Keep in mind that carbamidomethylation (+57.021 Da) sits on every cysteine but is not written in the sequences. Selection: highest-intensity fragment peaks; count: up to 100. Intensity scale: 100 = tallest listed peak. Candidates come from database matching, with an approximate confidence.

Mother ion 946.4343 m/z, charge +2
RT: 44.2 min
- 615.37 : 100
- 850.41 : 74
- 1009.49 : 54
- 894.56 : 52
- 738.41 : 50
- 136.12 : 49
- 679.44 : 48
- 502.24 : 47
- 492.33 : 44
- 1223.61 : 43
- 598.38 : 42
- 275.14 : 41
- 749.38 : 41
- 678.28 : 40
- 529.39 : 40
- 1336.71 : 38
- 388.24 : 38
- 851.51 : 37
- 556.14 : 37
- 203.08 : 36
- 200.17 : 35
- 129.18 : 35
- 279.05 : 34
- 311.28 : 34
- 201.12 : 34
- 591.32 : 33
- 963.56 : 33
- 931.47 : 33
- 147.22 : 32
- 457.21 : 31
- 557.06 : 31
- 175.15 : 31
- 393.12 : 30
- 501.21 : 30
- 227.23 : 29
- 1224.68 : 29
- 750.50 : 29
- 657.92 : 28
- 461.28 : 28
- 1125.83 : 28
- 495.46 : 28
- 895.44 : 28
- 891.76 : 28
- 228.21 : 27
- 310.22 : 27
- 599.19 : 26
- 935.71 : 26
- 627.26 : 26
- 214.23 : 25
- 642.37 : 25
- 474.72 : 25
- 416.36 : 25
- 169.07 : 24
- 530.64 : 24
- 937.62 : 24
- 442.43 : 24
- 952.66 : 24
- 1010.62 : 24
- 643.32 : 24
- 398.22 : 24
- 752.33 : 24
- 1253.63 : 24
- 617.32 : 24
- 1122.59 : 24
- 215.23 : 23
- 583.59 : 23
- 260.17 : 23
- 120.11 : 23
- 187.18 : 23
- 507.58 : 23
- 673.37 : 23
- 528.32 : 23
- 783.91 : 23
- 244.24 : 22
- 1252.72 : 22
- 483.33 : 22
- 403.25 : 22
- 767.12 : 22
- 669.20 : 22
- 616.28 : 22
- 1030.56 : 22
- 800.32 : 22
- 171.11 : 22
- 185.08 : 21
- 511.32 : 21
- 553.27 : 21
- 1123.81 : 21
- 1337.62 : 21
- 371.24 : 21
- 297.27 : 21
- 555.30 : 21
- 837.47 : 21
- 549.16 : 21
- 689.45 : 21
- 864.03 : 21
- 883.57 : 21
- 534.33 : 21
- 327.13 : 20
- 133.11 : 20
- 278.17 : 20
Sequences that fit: {"MM(ox)NYLTIDGVFGNSASR": "toss-up", "M(ox)MNYLTIDGVFGNSASR": "toss-up"}
The peaks do not settle the modification site.
Protein: Cysteine desulfurase IscS (iscS, P57657) | Position in protein: 23-39
Marked peaks, assuming the first: 120.11 (imm F), 136.12 (imm Y), 175.15 (y1), 279.05 (b2), 393.12 (b3), 403.25 (y4-NH3), 534.33 (y5), 556.14 (b4), 591.32 (y6), 669.20 (b5), 738.41 (y7), 752.33 (b6-H2O), 837.47 (y8), 883.57 (b7), 894.56 (y9), 895.44 (y9 iso1), 937.62 (parent-H2O++), 1009.49 (y10), 1010.62 (y10 iso1), 1122.59 (y11), 1223.61 (y12), 1224.68 (y12 iso1), 1336.71 (y13), 1337.62 (y13 iso1)

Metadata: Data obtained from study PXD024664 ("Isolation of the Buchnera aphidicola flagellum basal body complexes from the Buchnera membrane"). The sample was taken from Buchnera aphidicola str. APS (Acyrthosiphon pisum). Recorded for this sample: strain: APS (symbiont of Acyrthosiphon pisum); material: Buchnera cells isolated from pea aphids; host: Acyrthosiphon pisum line LSR1, 4th instar. Cleavage enzyme: trypsin. Instrument: Orbitrap Fusion. Fragment tolerance: 0.5 m/z.